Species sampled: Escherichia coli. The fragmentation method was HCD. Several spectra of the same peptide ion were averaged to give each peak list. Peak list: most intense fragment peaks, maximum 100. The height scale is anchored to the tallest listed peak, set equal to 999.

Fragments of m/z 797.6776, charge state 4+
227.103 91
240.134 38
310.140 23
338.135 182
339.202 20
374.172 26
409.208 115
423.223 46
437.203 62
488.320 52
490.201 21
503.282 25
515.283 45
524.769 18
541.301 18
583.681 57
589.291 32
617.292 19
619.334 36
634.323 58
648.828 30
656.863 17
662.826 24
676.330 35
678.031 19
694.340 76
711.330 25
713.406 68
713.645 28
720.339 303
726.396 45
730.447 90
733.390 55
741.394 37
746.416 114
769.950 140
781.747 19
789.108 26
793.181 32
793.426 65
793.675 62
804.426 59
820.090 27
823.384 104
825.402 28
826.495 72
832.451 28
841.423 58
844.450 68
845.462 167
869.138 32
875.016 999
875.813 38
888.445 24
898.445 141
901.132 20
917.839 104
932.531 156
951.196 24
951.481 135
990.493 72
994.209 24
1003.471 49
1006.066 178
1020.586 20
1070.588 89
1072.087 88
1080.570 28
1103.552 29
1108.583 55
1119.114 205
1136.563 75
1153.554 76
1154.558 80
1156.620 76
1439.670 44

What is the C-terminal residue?
Arginine, R.

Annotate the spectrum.
- 488.320: y4
- 730.447: y6 +LE
- 1156.620: y10
- 656.863: y11++ +R
- 713.406: y12++ +L
- 769.950: y13++ +L
- 826.495: y14++ +I
- 875.016: y15++ +P
- 583.681: y15+++
- 932.531: y16++ +D
- 1006.066: y17++ +F
- 1070.588: y18++ +E
- 1119.114: y19++ +P
- 746.416: y19+++
- 789.108: y20+++ +K
- 917.839: y23+++ +KEE
- 338.135: b3 +Q[-17.0265]PE
- 437.203: b4 +V
- 694.340: b6 +KE
- 823.384: b7 +E
- 951.481: b8 +K
- 524.769: b9++ +P
- 589.291: b10++ +E
- 662.826: b11++ +F
- 1439.670: b12 +D
- 720.339: b12++
- 825.402: b14++ +PI
- 678.031: b17+++ +LLR
- 781.747: b20+++ +PVD
- 820.090: b21+++ +D
- 676.330: b6-H2O
- 711.330: b12-H2O++
- 310.140: a3
- 409.208: a4
- 793.181: precursor-H2O++++
- 793.426: precursor-NH3++++
- 227.103: int PE
- 374.172: int PEF
- 515.283: int KEEK
- 793.675: precursor-NH3++++ M+1

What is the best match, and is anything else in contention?
Q[-17.0265]PEVKEEKPEFDPILLRPVDDLELTVR
Match confidence: 99%